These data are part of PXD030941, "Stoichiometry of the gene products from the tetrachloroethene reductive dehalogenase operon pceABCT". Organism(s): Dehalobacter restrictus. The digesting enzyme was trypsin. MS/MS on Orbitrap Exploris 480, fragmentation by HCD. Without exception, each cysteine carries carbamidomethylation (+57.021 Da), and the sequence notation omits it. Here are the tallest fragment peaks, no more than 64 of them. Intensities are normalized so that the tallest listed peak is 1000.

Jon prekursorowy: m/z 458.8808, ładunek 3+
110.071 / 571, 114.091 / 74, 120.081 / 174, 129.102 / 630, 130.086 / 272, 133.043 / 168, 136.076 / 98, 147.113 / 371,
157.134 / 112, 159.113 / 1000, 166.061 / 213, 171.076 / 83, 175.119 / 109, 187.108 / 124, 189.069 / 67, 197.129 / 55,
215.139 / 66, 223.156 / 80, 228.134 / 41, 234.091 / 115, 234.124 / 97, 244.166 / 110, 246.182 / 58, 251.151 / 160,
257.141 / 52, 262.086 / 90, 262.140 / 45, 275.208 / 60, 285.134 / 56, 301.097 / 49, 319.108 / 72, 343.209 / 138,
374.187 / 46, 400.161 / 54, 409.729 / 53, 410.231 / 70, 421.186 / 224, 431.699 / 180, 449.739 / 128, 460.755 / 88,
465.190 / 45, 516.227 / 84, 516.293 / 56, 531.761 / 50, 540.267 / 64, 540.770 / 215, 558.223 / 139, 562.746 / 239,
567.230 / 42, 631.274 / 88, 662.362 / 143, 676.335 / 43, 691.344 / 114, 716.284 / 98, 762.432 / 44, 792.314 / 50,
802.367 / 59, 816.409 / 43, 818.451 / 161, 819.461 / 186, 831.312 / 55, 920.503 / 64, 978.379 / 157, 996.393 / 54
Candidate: IHFDDREEADK
Chance of being right: 99%
Modified residues: none
Molecular formula: C58H87N17O22
Calculated mass: 1373.6212 Da
Precursor mass error: -0.4 ppm
Explained intensity: 37%
Backbone bonds with an ion: 6 of 10
Protein match: UDP-N-acetylmuramoyl-L-alanyl-D-glutamate--2,6-diaminopimelate ligase (murE, A0A857DM54)
Residues: 473-483
Precursor neutral mass: 1373.621 Da
Order not fixed by the main ion series: F3-D4, R6-A9
Interpreted peaks:
110.071,imm(H)
120.081,imm(F)
129.102,y1-H2O
130.086,y1-NH3
147.113,y1
223.156,a2
251.151,b2
262.140,y2
374.187,y6(2+)
400.161,internal HFD
421.186,y10(3+)
431.699,y7(2+)
562.746,y9(2+)
631.274,y10(2+)